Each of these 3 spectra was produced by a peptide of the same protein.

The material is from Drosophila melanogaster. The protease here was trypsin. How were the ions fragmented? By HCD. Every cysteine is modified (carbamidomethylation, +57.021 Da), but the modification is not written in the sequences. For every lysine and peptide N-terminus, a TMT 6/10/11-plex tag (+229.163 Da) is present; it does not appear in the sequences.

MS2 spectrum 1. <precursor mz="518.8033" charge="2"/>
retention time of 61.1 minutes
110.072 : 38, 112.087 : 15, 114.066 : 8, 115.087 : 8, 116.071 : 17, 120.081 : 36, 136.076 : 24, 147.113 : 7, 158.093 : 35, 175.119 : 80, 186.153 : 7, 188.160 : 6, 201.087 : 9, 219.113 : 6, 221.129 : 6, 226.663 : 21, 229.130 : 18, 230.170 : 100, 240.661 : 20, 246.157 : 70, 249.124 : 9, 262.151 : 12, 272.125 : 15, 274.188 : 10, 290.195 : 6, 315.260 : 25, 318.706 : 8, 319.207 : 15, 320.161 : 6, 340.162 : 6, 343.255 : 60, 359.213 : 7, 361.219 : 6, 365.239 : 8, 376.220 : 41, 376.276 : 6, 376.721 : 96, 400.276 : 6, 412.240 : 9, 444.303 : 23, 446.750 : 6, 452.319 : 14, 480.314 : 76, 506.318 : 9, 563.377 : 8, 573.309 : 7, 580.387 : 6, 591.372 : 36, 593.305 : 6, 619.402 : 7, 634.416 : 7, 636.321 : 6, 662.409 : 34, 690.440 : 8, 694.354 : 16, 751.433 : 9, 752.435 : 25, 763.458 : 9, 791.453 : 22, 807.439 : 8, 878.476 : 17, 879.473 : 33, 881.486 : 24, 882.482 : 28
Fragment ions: Imm-R-NH3 at 112.09, Imm-F at 120.08, y1-NH3 at 158.09, y1 at 175.12, y2-NH3 at 229.13, whole tag at 230.17, y2 at 246.16, internal-AEA at 272.13, a1 at 315.26, internal-TFA at 320.16, b1 at 343.26, b2 at 444.30, a3 at 563.38, b3 at 591.37, y5 at 593.31, a4 at 634.42, b4 at 662.41, y6 at 694.35, a5 at 763.46, b5 at 791.45
Match: LTFAEAR, very high

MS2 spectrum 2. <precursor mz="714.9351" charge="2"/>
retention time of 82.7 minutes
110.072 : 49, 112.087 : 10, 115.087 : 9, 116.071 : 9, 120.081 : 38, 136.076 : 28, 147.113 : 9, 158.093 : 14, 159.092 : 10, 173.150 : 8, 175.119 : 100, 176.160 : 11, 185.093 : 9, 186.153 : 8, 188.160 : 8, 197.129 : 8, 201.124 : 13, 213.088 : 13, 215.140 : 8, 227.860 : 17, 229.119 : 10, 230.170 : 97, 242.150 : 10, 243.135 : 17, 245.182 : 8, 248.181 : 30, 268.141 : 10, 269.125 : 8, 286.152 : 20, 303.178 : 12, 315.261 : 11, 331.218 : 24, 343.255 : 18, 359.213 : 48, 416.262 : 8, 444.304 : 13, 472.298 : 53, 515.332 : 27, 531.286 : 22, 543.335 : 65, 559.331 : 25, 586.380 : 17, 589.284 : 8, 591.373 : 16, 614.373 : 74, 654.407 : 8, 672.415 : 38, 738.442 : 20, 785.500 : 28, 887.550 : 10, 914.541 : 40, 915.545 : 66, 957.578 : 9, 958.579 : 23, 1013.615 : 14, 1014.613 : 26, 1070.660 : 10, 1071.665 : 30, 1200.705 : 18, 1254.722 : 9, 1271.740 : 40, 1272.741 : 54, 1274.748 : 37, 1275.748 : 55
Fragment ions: Imm-R-NH3 at 112.09, y1-NH3 at 158.09, y1 at 175.12, whole tag at 230.17, y2-NH3 at 286.15, y2 at 303.18, a1 at 331.22, b1 at 359.21, y3 at 416.26, a2 at 444.30, b2 at 472.30, y4 at 515.33, b3 at 559.33, b4-H2O at 654.41, b4 at 672.42, b5 at 785.50, b6 at 914.54, y8 at 957.58, b7 at 1013.62, y9 at 1070.66
Match: ELSLLEVIQR, very high

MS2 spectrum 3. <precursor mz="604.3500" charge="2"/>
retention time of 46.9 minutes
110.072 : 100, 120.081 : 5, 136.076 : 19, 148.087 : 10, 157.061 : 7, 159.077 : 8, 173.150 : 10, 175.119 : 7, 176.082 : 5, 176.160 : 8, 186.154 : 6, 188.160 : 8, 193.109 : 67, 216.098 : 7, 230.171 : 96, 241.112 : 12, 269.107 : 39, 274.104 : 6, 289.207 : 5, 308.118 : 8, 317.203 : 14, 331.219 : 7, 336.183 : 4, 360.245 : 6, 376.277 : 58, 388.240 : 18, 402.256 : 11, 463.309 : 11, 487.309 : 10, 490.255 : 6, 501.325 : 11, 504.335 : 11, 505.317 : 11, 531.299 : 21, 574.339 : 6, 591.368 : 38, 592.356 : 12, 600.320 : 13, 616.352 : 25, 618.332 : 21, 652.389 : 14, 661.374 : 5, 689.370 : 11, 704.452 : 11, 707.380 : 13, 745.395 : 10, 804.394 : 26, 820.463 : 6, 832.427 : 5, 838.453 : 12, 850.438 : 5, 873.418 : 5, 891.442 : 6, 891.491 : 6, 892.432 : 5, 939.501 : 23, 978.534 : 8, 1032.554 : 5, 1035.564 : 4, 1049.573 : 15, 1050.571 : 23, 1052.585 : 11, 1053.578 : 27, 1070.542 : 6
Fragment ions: whole tag at 230.17, a1 at 289.21, b1 at 317.20, a2 at 360.25, y1 at 376.28, b2 at 388.24, y2 at 463.31, b3 at 501.33, y3-H2O at 574.34, y3 at 592.36, b4 at 616.35, y4-H2O at 689.37, y4 at 707.38, b5 at 745.40, y5 at 820.46, b6 at 832.43
Match: SAIDESK, very high

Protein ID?
Short stop, isoform H (shot, A1Z9J3).